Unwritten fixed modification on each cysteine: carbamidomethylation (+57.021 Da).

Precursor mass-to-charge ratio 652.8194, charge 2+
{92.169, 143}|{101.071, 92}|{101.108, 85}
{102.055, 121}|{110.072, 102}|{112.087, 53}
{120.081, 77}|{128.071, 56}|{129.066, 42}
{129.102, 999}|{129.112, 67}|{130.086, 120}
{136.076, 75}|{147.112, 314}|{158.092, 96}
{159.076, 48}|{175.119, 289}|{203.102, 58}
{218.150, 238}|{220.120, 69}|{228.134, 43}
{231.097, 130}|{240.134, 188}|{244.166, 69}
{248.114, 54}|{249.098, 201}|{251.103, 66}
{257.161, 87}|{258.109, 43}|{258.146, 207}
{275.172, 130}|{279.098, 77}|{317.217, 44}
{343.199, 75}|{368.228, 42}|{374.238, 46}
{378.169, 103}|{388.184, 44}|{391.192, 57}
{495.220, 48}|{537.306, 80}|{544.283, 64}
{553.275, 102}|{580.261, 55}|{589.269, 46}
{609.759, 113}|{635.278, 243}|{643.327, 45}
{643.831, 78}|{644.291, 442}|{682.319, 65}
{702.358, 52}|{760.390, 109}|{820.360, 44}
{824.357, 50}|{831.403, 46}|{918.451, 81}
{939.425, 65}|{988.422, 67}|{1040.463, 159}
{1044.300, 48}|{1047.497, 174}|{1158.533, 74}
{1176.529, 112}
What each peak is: 129.102 y1-18; 147.112 y1; 218.150 y2; 258.146 b2; 240.134 b2-18; 1047.497 y10; 102.055 Imm-E; 130.086 y1-17; 1176.529 y11; 760.390 y7; 101.071 Imm-Q; 101.108 a1; 918.451 y9; 1158.533 b11; 988.422 b9; 580.261 y11-17^2; 317.217 y3; 258.109 int(AGE)
Sequence: KEESAGEEQVAK (confidence 0.99)
Modified residues: none; Chemical formula: C53H89N15O23; Theoretical neutral mass: 1303.6256 Da; Mass error: -1.0 ppm; Share of listed intensity explained: 43%; Bond coverage: 7 of 11; Protein match: Neurofilament light polypeptide (Nefl, P08551); Position in protein: 529-540; Order not fixed by the main ion series: S4-A5, G6-Q9

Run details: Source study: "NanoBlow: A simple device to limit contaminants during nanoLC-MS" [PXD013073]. The origin of the sample is Mus musculus. Experimental condition: material: brain tryptic digest; dose: 100 ng peptide injected. The protein sample was treated with trypsin for digestion. Mass spectrometer: Q Exactive. Fragmentation method: HCD.